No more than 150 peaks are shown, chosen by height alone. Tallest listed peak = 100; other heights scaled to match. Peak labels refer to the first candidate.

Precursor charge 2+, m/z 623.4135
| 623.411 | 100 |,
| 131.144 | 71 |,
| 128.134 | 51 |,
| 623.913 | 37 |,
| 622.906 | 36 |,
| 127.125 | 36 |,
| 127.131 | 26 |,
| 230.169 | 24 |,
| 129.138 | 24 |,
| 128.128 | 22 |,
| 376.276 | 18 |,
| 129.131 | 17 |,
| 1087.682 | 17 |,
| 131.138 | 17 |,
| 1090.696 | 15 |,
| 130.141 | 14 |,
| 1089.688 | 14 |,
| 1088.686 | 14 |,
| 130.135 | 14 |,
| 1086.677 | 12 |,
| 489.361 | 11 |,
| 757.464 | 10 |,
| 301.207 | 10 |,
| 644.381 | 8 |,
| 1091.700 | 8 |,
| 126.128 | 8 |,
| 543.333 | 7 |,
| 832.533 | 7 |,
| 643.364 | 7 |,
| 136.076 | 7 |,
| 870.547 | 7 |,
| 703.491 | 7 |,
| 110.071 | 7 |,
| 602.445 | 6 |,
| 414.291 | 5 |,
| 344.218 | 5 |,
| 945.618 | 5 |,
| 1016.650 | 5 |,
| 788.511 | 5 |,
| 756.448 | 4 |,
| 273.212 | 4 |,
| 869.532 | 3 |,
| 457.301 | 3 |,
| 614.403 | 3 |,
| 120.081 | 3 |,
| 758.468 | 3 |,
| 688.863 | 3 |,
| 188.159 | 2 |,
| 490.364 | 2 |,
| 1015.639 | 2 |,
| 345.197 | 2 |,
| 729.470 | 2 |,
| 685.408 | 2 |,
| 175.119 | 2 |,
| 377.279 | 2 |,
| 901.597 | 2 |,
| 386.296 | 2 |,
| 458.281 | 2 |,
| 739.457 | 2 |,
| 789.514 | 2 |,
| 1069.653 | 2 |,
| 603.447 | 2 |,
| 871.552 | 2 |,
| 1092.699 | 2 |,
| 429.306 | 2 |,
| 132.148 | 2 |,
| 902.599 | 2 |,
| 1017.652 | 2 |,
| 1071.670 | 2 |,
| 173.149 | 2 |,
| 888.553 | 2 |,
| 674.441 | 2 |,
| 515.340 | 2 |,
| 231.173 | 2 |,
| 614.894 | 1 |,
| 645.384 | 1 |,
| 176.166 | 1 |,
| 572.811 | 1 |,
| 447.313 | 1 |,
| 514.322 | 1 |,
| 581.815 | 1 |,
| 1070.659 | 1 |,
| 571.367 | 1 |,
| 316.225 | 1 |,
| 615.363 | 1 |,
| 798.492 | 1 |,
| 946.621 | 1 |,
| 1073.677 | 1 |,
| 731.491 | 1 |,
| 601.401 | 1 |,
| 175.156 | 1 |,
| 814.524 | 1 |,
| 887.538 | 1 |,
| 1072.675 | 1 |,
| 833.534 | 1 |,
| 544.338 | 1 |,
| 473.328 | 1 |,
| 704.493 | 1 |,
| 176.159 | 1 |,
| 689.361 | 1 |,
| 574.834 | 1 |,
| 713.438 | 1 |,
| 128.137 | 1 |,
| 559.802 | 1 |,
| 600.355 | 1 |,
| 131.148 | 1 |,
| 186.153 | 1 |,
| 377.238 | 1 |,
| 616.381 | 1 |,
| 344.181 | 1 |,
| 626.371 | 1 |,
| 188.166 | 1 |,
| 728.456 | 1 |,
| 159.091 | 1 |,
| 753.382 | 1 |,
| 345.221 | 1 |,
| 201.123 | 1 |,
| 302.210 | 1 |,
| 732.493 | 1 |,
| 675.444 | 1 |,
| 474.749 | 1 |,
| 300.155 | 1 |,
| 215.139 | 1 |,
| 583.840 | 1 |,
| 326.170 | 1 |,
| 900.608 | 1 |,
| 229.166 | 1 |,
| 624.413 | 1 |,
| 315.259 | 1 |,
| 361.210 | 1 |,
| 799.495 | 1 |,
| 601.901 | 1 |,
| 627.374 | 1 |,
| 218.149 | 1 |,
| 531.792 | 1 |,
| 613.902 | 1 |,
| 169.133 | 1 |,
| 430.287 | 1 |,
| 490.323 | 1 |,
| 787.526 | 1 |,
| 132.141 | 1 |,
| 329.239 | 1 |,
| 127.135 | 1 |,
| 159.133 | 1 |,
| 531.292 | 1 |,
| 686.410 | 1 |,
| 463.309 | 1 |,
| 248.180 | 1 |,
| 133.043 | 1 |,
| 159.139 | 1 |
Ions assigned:
| m/z | ion |
|---|---|
| 376.276 | y1 |
| 489.361 | y2 |
| 602.445 | y3 |
| 703.491 | y4 |
| 832.533 | y5 |
| 945.618 | y6 |
| 301.207 | b1 |
| 414.291 | b2 |
| 543.333 | b3 |
| 644.381 | b4 |
| 757.464 | b5 |
| 870.547 | b6 |
| 814.524 | y5-H2O |
| 626.371 | b4-H2O |
| 739.457 | b5-H2O |
| 273.212 | a1 |
| 386.296 | a2 |
| 515.340 | a3 |
| 729.470 | a5 |
| 614.403 | parent-H2O++ |
| 614.894 | parent-NH3++ |
| 623.411 | parent++ |
| 326.170 | internal-IET-H2O |
| 344.181 | internal-IET |
| 230.169 | tag ion |
| 126.128 | tag reporter |
| 127.125 | tag reporter |
| 127.131 | tag reporter |
| 127.135 | tag reporter |
| 128.128 | tag reporter |
| 128.134 | tag reporter |
| 128.137 | tag reporter |
| 129.131 | tag reporter |
| 129.138 | tag reporter |
| 130.135 | tag reporter |
| 130.141 | tag reporter |
| 131.138 | tag reporter |
| 131.144 | tag reporter |
| 131.148 | tag reporter |
| 132.141 | tag reporter iso1 |
| 132.148 | tag reporter iso1 |
| 231.173 | tag ion iso1 |
| 302.210 | b1 iso1 |
| 377.279 | y1 iso1 |
| 490.364 | y2 iso1 |
| 544.338 | b3 iso1 |
| 603.447 | y3 iso1 |
| 623.913 | parent++ iso1 |
| 624.413 | parent++ iso2 |
| 627.374 | b4-H2O iso1 |
| 645.384 | b4 iso1 |
| 704.493 | y4 iso1 |
| 758.468 | b5 iso1 |
| 833.534 | y5 iso1 |
| 871.552 | b6 iso1 |
| 946.621 | y6 iso1 |
Peptide call: (+229.16)-AIETLIK(+229.16) 90%; or (+229.16)-ALETLIK(+229.16) 5%
Mods: a TMT 6/10/11-plex tag on the N-terminus and a TMT 6/10/11-plex tag on K7
Chemical formula: C52[13C]8H106N10[15N]2O15
Monoisotopic mass: 1244.8110 Da
Matched intensity: 71%
Backbone bonds with an ion: 6 of 6
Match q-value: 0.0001
Observed mass: 1244.812 Da

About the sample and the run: Organism of origin: Mus musculus. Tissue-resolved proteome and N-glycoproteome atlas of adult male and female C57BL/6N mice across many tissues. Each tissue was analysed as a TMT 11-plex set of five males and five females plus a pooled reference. Sample details: strain: C57BL/6N; sex: male and female mixed in TMT set. The digestion used trypsin. Setup: Orbitrap Exploris 240, HCD.